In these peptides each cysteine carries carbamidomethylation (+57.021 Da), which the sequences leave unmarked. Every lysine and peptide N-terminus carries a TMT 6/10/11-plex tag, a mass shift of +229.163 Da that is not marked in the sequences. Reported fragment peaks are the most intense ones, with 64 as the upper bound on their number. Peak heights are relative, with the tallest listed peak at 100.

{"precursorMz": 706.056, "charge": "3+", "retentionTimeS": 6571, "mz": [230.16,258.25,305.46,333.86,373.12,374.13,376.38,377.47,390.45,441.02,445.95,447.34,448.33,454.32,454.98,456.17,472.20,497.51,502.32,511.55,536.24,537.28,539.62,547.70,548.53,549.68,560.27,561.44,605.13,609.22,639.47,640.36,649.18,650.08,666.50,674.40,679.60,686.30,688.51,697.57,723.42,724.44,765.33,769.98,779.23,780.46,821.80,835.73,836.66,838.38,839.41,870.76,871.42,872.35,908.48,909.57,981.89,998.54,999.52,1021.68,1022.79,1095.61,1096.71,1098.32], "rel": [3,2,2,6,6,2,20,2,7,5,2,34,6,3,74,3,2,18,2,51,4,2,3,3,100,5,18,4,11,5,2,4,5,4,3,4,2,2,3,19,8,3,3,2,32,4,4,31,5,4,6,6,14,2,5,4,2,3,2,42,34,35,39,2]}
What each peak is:
376.38 → y1+
447.34 → y2+
723.42 → y4+
838.38 → y5+
998.54 → y6+
1095.61 → y7+
548.53 → y7++
605.13 → y8++
472.20 → b2+
609.22 → b3+
666.50 → b4+
908.48 → b6+
454.98 → b6++
1021.68 → b7+
511.55 → b7++
697.57 → b10++
835.73 → b12++
871.42 → b13++
454.32 → b2-H2O+
560.27 → y3+ or b8++
779.23 → b11++ or b5+
377.47 → y1+ iso1
448.33 → y2+ iso1
724.44 → y4+ iso1
1022.79 → b7+ iso1
Hits:
1) LEHGIEIPCDYLAK: 0.99
Chemical formula: C90[13C]8H156N20[15N]2O27S
Calculated mass: 2115.1440 Da
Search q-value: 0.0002
Protein: Proteasome subunit alpha type-6-B (PAPYR_4888, A0ABQ8UIP3)
Organism: Paratrimastix pyriformis
Order not shown by the fragments: L1-E2, I5-E6, Y11-L12

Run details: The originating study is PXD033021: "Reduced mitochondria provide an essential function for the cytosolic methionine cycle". The sample derives from Paratrimastix pyriformis. Proteins were digested with trypsin. Measured on Orbitrap Fusion (CID). Fragments were measured at unit resolution, so match them within 0.5 m/z.